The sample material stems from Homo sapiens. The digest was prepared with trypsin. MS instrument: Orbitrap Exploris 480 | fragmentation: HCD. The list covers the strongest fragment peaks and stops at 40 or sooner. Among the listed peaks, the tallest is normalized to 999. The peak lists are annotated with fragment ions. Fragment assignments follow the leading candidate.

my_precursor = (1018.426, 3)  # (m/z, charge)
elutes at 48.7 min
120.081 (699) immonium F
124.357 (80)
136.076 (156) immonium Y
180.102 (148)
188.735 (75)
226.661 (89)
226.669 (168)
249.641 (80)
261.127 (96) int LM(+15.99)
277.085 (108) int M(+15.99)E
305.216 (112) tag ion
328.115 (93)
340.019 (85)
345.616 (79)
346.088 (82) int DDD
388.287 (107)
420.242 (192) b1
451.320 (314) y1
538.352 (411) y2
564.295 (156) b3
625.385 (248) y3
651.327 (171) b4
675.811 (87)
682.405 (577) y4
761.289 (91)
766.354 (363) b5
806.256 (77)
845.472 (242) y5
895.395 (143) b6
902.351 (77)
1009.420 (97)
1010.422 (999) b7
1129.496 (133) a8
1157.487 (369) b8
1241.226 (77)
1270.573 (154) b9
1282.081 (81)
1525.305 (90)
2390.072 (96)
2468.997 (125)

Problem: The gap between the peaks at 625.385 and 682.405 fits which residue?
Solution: That is a gap of 57.020, so it matches glycine (G) (residue mass 57.021).

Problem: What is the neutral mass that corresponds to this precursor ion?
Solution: Applying (m/z − 1.00728) × 3 yields 3052.256 Da.

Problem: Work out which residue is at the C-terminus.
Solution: Lysine [K].

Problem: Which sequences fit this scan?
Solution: (+304.21)-DSGSDEDFLM(+15.99)EDDDDSDYGSSK(+304.21)
Conf.: near certain, 99%

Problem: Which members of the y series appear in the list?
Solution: y1, y2, y3, y4 and y5.

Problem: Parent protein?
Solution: Nuclear ubiquitous casein and cyclin-dependent kinase substrate 1 (NUCKS1, Q9H1E3), residues 129 to 150.

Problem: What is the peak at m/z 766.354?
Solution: The peak at m/z 766.354 is assigned to b5, which represents the first 5 residues (DSGSD), charge 1+.